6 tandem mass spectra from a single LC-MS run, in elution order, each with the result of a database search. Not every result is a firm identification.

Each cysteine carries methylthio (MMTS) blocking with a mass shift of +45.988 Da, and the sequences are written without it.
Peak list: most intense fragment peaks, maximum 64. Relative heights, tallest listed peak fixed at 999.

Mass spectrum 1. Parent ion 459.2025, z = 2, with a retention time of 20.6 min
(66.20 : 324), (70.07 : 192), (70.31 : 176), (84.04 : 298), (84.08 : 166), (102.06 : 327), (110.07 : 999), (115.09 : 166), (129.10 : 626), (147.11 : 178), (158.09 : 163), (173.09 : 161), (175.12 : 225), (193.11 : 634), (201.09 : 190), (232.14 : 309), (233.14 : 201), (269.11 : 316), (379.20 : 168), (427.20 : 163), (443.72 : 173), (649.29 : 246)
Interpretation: HMTPM(ox)ER, 0.85
Mods: oxidation on M5
Formula: C36H60N12O12S2
Precursor mass error: +1.0 ppm
Cleavages seen: 2 of 6
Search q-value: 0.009
Source protein: Chitin synthase 1 (CHS1, P08004)
Residues: 273-279
Species: Saccharomyces cerevisiae
Peaks accounted for: imm P (70.07), imm E-H2O (84.04), imm E (102.06), imm H (110.07), y1-NH3 (158.09), y1 (175.12), b2 (269.11), prec-CH4SO 2+ (427.20), y5 (649.29)

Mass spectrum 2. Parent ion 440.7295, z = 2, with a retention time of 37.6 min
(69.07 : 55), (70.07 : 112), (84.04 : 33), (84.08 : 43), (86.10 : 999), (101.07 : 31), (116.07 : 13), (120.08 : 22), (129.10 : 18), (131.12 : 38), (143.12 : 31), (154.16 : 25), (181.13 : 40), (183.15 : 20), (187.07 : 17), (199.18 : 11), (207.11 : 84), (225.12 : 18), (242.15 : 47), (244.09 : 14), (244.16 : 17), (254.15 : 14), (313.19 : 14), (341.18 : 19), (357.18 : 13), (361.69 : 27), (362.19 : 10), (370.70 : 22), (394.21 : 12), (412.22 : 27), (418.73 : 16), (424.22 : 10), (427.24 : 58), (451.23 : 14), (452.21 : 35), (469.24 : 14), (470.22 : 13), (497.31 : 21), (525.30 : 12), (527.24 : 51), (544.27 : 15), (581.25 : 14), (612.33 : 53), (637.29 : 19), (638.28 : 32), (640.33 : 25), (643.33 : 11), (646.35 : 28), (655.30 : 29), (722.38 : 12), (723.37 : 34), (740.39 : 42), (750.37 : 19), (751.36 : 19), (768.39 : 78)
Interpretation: SFSGNQIK, 0.60
Peaks accounted for: imm Q-NH3 (84.04), imm K-NH3 (84.08), imm L/I (86.10), imm Q (101.07), imm F (120.08), y1-H2O (129.10), a2 (207.11), internal QI (242.15), y6 (646.35)

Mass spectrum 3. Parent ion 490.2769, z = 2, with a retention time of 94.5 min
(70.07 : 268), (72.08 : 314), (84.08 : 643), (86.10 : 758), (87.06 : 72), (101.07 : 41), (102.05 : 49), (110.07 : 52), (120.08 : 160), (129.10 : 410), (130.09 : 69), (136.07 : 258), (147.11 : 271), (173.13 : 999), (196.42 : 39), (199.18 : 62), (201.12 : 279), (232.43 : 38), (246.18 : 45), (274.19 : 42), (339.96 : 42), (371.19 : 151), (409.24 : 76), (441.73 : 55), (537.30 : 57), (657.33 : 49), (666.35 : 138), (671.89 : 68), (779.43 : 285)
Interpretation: SLLEQYVK, 0.99
Mods: none
Formula: C45H74N10O14
Precursor mass error: +0.7 ppm
Cleavages seen: 6 of 7
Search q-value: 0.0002
Source protein: Pre-mRNA-processing factor 19 (PRP19, P32523)
Residues: 26-33
Species: Saccharomyces cerevisiae
Peaks accounted for: imm V (72.08), imm K-NH3 (84.08), imm L/I (86.10), imm Q (101.07), imm E (102.05), y1-H2O (129.10), y1-NH3 (130.09), imm Y (136.07), y1 (147.11), a2 (173.13), b2 (201.12), y2 (246.18), internal LEQ (371.19), y3 (409.24), y4 (537.30), y5 (666.35), y6 (779.43)

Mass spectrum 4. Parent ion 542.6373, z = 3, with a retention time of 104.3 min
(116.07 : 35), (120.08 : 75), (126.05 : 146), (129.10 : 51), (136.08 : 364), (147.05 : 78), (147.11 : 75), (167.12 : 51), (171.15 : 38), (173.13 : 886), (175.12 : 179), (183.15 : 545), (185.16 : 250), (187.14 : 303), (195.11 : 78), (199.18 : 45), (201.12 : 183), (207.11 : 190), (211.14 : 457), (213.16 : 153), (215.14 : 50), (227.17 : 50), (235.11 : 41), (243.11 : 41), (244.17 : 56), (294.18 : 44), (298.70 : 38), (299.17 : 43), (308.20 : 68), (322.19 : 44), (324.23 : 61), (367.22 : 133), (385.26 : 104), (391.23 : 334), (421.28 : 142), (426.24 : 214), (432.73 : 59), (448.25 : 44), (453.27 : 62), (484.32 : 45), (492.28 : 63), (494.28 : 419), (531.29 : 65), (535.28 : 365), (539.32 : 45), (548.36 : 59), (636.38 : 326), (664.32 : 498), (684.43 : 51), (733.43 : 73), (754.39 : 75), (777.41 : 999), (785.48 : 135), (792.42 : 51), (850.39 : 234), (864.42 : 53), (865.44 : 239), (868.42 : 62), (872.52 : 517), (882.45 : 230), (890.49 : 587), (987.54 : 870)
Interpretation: LAHLIDETPPLPGPR, 0.90
Mods: none
Formula: C74H120N20O21
Precursor mass error: -2.2 ppm
Cleavages seen: 8 of 14
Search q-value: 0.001
Source protein: Serine/threonine-protein phosphatase 2A activator 1 (RRD1, P40454)
Residues: 77-91
Species: Saccharomyces cerevisiae
Peaks accounted for: b2-H2O (167.12), y1 (175.12), b3 (322.19), y7 2+ (367.22), y4 (426.24), b10-H2O 2+ (535.28), y5 (539.32), b5 (548.36), y6 (636.38), y7 (733.43), b7 (792.42)

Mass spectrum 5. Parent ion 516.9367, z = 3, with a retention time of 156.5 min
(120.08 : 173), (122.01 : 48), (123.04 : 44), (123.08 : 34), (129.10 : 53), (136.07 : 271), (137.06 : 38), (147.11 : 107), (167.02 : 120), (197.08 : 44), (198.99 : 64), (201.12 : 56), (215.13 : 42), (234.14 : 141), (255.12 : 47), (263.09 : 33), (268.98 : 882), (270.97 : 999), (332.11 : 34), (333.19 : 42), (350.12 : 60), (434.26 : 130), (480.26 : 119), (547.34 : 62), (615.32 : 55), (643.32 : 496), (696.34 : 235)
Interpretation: KGFFYPLCLSLSK, 0.99
Mods: only the fixed ones
Formula: C74H113N15O17S2
Precursor mass error: +0.2 ppm
Cleavages seen: 8 of 12
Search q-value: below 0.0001
Source protein: Elongator complex protein 2 (ELP2, P42935)
Residues: 148-160
Species: Saccharomyces cerevisiae
Peaks accounted for: imm F (120.08), y1-H2O (129.10), imm Y (136.07), y1 (147.11), internal LS (201.12), y2 (234.14), internal LC (263.09), internal CLS-H2O (332.11), b3 (333.19), internal CLS (350.12), y4 (434.26), b4 (480.26), y5 (547.34), a5 (615.32), b5 (643.32), y6 (696.34)

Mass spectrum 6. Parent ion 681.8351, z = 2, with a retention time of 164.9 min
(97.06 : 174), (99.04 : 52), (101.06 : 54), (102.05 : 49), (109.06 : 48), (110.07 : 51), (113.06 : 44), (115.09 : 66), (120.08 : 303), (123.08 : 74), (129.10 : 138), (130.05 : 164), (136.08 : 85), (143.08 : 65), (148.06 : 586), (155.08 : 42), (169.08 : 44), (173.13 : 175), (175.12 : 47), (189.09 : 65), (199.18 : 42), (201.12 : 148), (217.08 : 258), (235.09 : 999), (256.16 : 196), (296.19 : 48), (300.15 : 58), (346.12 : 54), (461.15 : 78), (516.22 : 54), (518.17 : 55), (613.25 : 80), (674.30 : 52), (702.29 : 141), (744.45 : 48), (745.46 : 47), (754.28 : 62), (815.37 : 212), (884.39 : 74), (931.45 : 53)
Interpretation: IGPCVDALLSLSE, 0.90
Mods: only the fixed ones
Formula: C58H99N13O20S2
Precursor mass error: -1.0 ppm
Cleavages seen: 5 of 12
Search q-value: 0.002
Source protein: Vacuolar protein sorting-associated protein 9 (VPS9, P54787)
Residues: 439-451
Species: Saccharomyces cerevisiae
Peaks accounted for: imm E (102.05), y1-H2O (130.05), y1 (148.06), internal GP (155.08), internal LS-CO (173.13), internal LS (201.12), y2-H2O (217.08), y2 (235.09), internal DAL (300.15), internal PCV (346.12), internal PCVD (461.15), b5 (516.22), b6-H2O (613.25), b7 (702.29), b8 (815.37)

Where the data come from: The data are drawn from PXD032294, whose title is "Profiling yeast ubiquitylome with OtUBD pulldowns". Sample source (organism): Saccharomyces cerevisiae. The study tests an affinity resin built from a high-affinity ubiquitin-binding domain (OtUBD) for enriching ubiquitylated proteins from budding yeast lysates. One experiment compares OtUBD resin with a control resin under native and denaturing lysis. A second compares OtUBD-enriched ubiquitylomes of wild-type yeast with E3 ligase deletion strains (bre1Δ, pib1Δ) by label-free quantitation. Recorded for this sample: material: whole cell lysate, affinity pulldown eluate; medium: YPD; time: mid-exponential phase. The peptides come from proteins digested with trypsin. These spectra were measured on Q Exactive.